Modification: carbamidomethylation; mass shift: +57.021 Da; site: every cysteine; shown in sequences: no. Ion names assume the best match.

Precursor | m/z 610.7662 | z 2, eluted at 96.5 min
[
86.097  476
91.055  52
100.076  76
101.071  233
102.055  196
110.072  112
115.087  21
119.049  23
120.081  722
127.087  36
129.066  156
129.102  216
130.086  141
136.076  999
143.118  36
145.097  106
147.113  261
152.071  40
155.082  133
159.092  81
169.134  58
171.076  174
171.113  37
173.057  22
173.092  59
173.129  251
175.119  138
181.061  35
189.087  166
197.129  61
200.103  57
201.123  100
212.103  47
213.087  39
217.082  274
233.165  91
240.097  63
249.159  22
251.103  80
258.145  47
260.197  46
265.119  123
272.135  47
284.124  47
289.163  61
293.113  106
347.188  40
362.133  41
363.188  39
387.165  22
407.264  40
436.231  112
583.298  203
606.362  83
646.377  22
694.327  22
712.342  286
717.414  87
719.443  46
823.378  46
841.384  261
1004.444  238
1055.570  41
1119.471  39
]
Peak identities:
Imm-E 102.055
Imm-F 120.081
Imm-Y 136.076
y1+ 175.119
a2+ 189.087
b2+ 217.082
internal YE-CO 265.119
y2-NH3+ 272.135
y2+ 289.163
internal YE 293.113
b3-H2O+ 362.133
y3+ 436.231
y4+ 583.298
y5-H2O+ 694.327
y5+ 712.342
y6-H2O+ 823.378
y6+ 841.384
y7+ 1004.444
y8+ 1119.471
Potential peptides:
1. TDYEEFFNR	99%
Mods: none; Chemical formula: C55H73N13O19; Theoretical neutral mass: 1219.5146 Da; Precursor error: +2.7 ppm; Explained intensity: 51%; Cleavages seen: 8 of 8; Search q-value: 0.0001; Residues whose order the peaks leave open: none

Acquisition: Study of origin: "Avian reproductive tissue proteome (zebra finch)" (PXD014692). The sample material stems from Taeniopygia guttata. Conditions of this sample: run type: fraction series; extract: RIPA buffer protein extract, SDS-PAGE in-gel tryptic digest. The digest was prepared with trypsin. Note that the data were acquired on Q Exactive with HCD fragmentation.